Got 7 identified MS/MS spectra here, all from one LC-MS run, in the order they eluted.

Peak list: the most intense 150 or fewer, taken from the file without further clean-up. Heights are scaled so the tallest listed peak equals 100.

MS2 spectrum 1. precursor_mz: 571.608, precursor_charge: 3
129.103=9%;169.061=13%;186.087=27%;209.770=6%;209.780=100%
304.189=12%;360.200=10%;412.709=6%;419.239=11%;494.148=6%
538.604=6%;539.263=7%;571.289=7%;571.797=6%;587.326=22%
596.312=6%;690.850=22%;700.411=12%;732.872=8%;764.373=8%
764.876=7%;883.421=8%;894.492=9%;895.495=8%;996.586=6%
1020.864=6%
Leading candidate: GQM[Oxidation]GNSEVGHLNLGAGR, probability 90%
Molecular formula: C68H113N25O25S
Theoretical neutral mass: 1711.8060 Da
Protein match: 2,3-bisphosphoglycerate-independent phosphoglycerate mutase (gpmI, P74507)
Order taken from the database: G1-Q2, G4-V8, N12-L13, G14-R17
Peak assignments:
  169.061 b2-NH3
  186.087 b2
  360.200 y4
  419.239 y8²⁺
  587.326 y6
  596.312 y12-H2O²⁺
  690.850 y14²⁺
  700.411 y7
  764.373 y15²⁺
  764.876 y15²⁺ isotope
  894.492 y9
  895.495 y9 isotope

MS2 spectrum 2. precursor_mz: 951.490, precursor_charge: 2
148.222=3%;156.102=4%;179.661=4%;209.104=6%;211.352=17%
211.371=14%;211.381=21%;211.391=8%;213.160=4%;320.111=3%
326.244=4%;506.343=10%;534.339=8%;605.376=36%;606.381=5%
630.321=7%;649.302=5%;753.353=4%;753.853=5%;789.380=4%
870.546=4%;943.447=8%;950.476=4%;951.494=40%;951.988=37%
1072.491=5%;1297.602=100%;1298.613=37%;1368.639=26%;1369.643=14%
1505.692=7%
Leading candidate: IVLAHAPGAEPSEPSSPSR, probability 90%
Molecular formula: C82H132N24O28
Theoretical neutral mass: 1900.9643 Da
Protein match: NarL subfamily (sll0921, P74298)
Order taken from the database: I1-V2, P7-A9, P11-E13, P14-R19
Peak assignments:
  209.104 internal AH
  213.160 b2
  326.244 b3
  506.343 a5
  534.339 b5
  605.376 b6
  606.381 b6 isotope
  630.321 y6
  649.302 y13²⁺
  753.353 y15²⁺
  753.853 y15²⁺ isotope
  943.447 y9
  951.494 parent²⁺
  951.988 parent²⁺ isotope
  1072.491 y10
  1297.602 y13
  1298.613 y13 isotope
  1368.639 y14
  1369.643 y14 isotope
  1505.692 y15

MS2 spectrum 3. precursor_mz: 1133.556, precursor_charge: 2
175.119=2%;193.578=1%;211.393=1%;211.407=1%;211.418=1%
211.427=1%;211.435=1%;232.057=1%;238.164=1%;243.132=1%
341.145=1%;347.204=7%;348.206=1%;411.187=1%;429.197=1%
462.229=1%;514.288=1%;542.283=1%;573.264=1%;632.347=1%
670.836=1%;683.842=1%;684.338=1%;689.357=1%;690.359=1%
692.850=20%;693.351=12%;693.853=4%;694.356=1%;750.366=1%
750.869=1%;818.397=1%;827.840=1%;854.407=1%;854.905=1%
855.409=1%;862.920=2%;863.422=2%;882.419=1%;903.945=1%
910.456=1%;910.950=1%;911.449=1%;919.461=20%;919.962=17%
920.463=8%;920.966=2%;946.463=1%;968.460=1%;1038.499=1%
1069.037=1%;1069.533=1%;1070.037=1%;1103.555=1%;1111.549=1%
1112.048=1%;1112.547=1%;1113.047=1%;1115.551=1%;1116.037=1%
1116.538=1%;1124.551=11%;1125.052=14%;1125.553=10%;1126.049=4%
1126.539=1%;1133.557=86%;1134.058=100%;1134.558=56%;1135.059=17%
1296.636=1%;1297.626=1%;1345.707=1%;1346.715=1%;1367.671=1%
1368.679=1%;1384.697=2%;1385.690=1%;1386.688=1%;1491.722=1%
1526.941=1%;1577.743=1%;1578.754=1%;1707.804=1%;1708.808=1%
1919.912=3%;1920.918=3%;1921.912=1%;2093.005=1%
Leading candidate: EAIDLPQDAPNRQEVQDTAR, probability 99%
Molecular formula: C93H152N30O36
Theoretical neutral mass: 2265.0986 Da
Protein match: Photosystem II lipoprotein Psb27 (psb27, P74367)
Order taken from the database: A2-D4, P6-Q7, A9-R12, V15-Q16, T18-A19
Peak assignments:
  175.119 y1
  341.145 internal PQD
  347.204 y3
  348.206 y3 isotope
  411.187 b4-H2O
  429.197 b4
  462.229 y4
  514.288 a5
  542.283 b5
  573.264 y5-NH3
  683.842 y12-H2O²⁺
  684.338 y12-NH3²⁺
  689.357 y6
  690.359 y6 isotope
  692.850 y12²⁺
  693.351 y12²⁺ isotope
  693.853 y12²⁺ 2nd isotope
  694.356 y12²⁺ 3rd isotope
  750.366 y13²⁺
  750.869 y13²⁺ isotope
  818.397 y7
  854.407 y15-NH3²⁺
  854.905 y15-NH3²⁺ isotope
  855.409 y15-NH3²⁺ 2nd isotope
  862.920 y15²⁺
  863.422 y15²⁺ isotope
  882.419 b8
  910.456 y16-H2O²⁺
  910.950 y16-NH3²⁺
  911.449 y16-NH3²⁺ isotope
  919.461 y16²⁺
  919.962 y16²⁺ isotope
  920.463 y16²⁺ 2nd isotope
  920.966 y16²⁺ 3rd isotope
  946.463 y8
  968.460 y17-NH3²⁺
  1069.037 y19²⁺
  1069.533 y19²⁺ isotope
  1070.037 y19²⁺ 2nd isotope
  1124.551 parent-H2O²⁺
  1125.052 parent-H2O²⁺ isotope
  1125.553 parent-H2O²⁺ 2nd isotope
  1126.049 parent-H2O²⁺ 3rd isotope
  1133.557 parent²⁺
  1134.058 parent²⁺ isotope
  1134.558 parent²⁺ 2nd isotope
  1135.059 parent²⁺ 3rd isotope
  1296.636 y11-NH3
  1367.671 y12-NH3
  1368.679 y12-NH3 isotope
  1384.697 y12
  1385.690 y12 isotope
  1386.688 y12 2nd isotope
  1577.743 b14
  1578.754 b14 isotope
  1707.804 y15-NH3
  1708.808 y15-NH3 isotope
  1919.912 b17
  1920.918 b17 isotope
  1921.912 b17 2nd isotope

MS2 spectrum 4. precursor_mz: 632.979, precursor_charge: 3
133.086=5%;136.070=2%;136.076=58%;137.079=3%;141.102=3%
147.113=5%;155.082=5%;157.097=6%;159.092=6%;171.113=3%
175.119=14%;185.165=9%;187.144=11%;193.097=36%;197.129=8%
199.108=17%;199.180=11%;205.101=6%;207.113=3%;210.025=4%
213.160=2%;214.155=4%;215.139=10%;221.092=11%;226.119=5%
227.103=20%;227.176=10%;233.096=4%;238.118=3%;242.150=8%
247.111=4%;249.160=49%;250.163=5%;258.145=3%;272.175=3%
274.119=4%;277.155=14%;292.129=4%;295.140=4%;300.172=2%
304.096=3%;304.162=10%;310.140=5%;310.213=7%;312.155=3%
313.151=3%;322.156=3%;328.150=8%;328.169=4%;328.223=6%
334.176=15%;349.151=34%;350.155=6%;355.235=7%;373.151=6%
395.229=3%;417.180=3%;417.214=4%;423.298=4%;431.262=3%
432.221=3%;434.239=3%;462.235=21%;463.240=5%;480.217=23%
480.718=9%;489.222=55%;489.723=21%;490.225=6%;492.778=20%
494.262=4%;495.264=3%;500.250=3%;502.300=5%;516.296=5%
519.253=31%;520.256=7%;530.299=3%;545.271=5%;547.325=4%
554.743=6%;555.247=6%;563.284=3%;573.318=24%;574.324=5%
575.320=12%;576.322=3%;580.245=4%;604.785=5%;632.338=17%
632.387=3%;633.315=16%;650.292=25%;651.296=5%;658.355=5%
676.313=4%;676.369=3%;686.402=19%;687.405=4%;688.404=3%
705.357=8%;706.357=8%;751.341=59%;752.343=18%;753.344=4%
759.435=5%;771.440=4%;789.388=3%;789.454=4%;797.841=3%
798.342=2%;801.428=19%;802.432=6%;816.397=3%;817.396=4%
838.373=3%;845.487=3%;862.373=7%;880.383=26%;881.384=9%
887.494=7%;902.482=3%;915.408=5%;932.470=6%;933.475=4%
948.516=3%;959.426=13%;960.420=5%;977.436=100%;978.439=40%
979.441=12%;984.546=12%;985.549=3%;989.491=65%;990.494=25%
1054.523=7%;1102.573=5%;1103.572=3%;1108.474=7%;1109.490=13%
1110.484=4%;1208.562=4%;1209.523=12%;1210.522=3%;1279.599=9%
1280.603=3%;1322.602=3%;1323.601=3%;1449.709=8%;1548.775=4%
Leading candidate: GYQLILTMPETMSQER, probability 99%
Molecular formula: C81H133N21O27S2
Theoretical neutral mass: 1895.9121 Da
Protein match: Cysteine synthase (cysK, P73410)
Order taken from the database: G1-Y2
Peak assignments:
  136.076 immonium Y
  137.079 immonium Y isotope
  175.119 y1
  187.144 internal LT-CO
  193.097 a2
  197.129 internal LT-H2O
  199.108 internal PE-CO
  199.180 internal LI-CO
  205.101 internal TM-CO
  214.155 internal QL-CO
  215.139 internal LT
  221.092 b2
  227.103 internal PE
  227.176 internal LI
  233.096 internal TM
  242.150 internal QL
  292.129 internal YQ
  304.162 y2
  310.140 internal PET-H2O
  310.213 internal ILT-H2O
  328.150 internal PET
  328.223 internal ILT
  349.151 b3
  350.155 b3 isotope
  355.235 internal QLI
  432.221 y3
  434.239 a4
  462.235 b4
  463.240 b4 isotope
  480.217 y8-H2O²⁺
  480.718 y8-H2O²⁺ isotope
  489.222 y8²⁺
  489.723 y8²⁺ isotope
  490.225 y8²⁺ 2nd isotope
  519.253 y4
  520.256 y4 isotope
  547.325 a5
  554.743 y9²⁺
  555.247 y9²⁺ isotope
  575.320 b5
  576.322 b5 isotope
  650.292 y5
  651.296 y5 isotope
  751.341 y6
  752.343 y6 isotope
  753.344 y6 2nd isotope
  771.440 b7-H2O
  789.454 b7
  862.373 y7-H2O
  880.383 y7
  881.384 y7 isotope
  902.482 b8-H2O
  959.426 y8-H2O
  977.436 y8
  1108.474 y9
  1209.523 y10
  1210.522 y10 isotope
  1322.602 y11
  1323.601 y11 isotope
  1548.775 y13
Likely also present: YLGMDIGPMLR, 2+, precursor 633.32. Ions: b2 277.155, b3 334.176, y4 516.296, y5 573.318, b5 580.245, y6 686.402, y7 801.428, y8 932.470, b9 978.439, y9 989.491, y10 1102.573

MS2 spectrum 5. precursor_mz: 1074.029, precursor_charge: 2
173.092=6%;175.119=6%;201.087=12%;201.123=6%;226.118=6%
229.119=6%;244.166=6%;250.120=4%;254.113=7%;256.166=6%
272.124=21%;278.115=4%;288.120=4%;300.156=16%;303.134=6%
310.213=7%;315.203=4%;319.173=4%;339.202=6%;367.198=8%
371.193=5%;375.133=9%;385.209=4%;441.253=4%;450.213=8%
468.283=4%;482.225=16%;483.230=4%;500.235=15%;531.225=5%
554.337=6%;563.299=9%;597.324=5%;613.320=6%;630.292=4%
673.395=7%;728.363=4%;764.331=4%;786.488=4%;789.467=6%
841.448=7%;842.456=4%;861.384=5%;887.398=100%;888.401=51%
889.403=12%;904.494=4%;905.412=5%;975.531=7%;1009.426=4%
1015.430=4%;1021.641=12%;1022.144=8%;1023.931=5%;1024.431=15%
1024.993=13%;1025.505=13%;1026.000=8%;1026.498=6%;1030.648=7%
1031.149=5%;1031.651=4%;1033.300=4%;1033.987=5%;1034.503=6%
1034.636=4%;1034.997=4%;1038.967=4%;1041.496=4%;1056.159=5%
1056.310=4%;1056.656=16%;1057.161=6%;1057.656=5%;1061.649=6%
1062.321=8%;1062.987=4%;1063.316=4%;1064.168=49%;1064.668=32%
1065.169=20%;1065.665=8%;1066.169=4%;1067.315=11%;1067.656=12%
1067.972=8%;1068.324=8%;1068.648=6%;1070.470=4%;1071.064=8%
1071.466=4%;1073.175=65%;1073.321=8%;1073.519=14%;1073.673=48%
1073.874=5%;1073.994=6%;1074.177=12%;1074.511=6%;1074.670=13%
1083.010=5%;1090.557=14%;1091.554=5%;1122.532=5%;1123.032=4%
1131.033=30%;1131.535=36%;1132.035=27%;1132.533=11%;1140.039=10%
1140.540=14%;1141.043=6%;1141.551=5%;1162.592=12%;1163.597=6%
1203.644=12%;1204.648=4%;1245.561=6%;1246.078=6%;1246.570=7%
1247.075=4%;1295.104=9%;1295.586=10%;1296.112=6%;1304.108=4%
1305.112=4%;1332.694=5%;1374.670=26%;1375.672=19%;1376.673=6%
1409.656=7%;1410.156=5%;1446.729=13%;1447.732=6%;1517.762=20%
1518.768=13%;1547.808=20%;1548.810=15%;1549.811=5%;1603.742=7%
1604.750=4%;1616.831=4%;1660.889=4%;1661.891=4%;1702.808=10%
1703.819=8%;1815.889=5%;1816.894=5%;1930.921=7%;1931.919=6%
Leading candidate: GVVC[Carbamidomethyl]DVANEIDADLIIMGSR, probability 90%
Molecular formula: C89H151N25O32S2
Theoretical neutral mass: 2146.0398 Da
Protein match: Slr0244 protein (slr0244, P72700)
Order taken from the database: G1-V3, C4-D5, G18-S19
Peak assignments:
  175.119 y1
  256.166 b3
  319.173 y3
  450.213 y4
  531.225 b5
  563.299 y5
  630.292 b6
  789.467 y7
  904.494 y8
  975.531 y9
  1090.557 y10
  1091.554 y10 isotope
  1203.644 y11
  1204.648 y11 isotope
  1332.694 y12
  1446.729 y13
  1447.732 y13 isotope
  1517.762 y14
  1518.768 y14 isotope
  1616.831 y15

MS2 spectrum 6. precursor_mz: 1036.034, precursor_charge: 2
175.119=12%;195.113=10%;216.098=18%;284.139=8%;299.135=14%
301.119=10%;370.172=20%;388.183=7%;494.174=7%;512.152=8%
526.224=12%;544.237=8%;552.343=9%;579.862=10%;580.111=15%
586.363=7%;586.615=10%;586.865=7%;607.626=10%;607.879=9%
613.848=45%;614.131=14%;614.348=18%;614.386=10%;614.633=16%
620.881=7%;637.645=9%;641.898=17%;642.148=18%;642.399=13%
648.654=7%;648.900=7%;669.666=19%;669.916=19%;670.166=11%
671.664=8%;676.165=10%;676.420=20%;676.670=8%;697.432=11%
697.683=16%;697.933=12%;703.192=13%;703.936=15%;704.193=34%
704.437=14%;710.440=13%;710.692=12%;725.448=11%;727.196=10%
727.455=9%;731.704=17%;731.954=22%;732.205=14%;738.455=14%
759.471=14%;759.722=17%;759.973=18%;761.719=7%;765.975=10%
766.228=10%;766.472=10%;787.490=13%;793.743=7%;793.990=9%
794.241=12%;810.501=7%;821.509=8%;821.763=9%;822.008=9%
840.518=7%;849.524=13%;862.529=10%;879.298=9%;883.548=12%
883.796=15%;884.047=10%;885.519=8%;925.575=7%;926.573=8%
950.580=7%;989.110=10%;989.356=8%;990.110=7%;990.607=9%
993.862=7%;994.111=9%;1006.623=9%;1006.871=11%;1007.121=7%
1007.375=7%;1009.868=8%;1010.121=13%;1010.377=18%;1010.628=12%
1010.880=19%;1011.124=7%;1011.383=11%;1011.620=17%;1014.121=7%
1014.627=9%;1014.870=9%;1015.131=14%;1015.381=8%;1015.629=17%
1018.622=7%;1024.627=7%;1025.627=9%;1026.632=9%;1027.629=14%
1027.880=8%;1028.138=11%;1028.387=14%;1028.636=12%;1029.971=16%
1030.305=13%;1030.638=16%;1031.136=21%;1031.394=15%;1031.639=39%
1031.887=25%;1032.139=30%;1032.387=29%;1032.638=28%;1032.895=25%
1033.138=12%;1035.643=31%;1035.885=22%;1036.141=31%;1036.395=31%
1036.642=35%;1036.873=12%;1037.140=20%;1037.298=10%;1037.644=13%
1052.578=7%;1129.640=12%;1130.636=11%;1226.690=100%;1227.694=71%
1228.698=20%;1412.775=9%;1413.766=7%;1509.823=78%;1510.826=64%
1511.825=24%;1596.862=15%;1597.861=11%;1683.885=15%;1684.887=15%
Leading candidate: NTTASSPWPPFLQQLLDR, probability 99%
Molecular formula: C94H143N25O28
Theoretical neutral mass: 2070.0534 Da
Protein match: Anthranilate phosphoribosyltransferase (trpD, P73617)
Order taken from the database: N1-T2, T3-A4, P10-F11, L12-D17
Peak assignments:
  175.119 y1
  216.098 b2
  299.135 b3-H2O
  370.172 b4-H2O
  388.183 b4
  544.237 b6-H2O
  613.848 y10²⁺
  614.348 y10²⁺ isotope
  885.519 y7
  1129.640 y9
  1130.636 y9 isotope
  1226.690 y10
  1227.694 y10 isotope
  1228.698 y10 2nd isotope
  1412.775 y11
  1413.766 y11 isotope
  1509.823 y12
  1510.826 y12 isotope
  1511.825 y12 2nd isotope
  1596.862 y13
  1597.861 y13 isotope
  1683.885 y14
  1684.887 y14 isotope

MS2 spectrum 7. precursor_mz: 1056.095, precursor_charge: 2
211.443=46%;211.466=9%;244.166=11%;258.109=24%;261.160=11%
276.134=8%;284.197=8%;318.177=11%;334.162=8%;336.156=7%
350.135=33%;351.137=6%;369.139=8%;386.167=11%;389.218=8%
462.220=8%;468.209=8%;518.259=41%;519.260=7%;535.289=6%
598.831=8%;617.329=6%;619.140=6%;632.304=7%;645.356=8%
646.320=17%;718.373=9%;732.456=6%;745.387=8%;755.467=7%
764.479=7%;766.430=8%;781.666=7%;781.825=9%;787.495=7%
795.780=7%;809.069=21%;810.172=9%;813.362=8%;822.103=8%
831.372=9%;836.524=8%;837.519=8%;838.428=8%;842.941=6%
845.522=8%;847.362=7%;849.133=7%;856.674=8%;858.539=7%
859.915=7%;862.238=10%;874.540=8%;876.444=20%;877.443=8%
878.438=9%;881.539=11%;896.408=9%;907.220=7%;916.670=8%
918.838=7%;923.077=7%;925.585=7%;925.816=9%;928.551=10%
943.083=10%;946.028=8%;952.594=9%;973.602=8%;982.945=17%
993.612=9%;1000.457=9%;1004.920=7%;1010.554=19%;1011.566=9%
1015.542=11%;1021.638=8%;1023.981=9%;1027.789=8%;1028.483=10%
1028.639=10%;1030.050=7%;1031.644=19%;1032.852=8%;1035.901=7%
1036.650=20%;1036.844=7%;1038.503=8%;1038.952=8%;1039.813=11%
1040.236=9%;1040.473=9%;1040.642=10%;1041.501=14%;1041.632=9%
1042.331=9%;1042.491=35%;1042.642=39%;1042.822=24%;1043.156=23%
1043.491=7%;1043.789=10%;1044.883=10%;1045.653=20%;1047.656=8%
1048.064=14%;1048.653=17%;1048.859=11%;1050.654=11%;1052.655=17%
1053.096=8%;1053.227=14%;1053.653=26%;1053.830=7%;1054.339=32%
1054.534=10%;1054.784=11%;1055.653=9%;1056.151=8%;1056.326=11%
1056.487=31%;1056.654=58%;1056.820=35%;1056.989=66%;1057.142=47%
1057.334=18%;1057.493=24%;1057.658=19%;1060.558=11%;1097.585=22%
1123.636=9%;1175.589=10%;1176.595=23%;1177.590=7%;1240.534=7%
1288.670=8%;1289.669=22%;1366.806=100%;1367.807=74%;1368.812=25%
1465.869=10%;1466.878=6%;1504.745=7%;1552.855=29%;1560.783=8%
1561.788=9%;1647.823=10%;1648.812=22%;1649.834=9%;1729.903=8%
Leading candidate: IFQEQVPDLIVLDLMLPK, probability 90%
Molecular formula: C99H163N21O27S
Theoretical neutral mass: 2110.1748 Da
Protein match: OmpR subfamily (sll0649, P72948)
Order taken from the database: I1-F2, P7-L9, V11-L16, P17-K18
Peak assignments:
  244.166 y2
  261.160 b2
  389.218 b3
  518.259 b4
  519.260 b4 isotope
  646.320 b5
  745.387 b6
  928.551 y8
  1041.632 y9
  1366.806 y12
  1367.807 y12 isotope
  1368.812 y12 2nd isotope
  1465.869 y13
  1466.878 y13 isotope

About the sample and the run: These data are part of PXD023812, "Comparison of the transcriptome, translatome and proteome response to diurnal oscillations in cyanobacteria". The biological source of the sample is Synechocystis sp. PCC 6803 substr. GT-I. Conditions of this sample: strain: PCC 6803 substrain GT-I; material: cells; medium: BG-11; setting: turbidostat photobioreactor, artificial day-night light regime, 7% CO2. Enzyme used for proteolysis: trypsin. MS/MS on Q Exactive HF, fragmentation by HCD.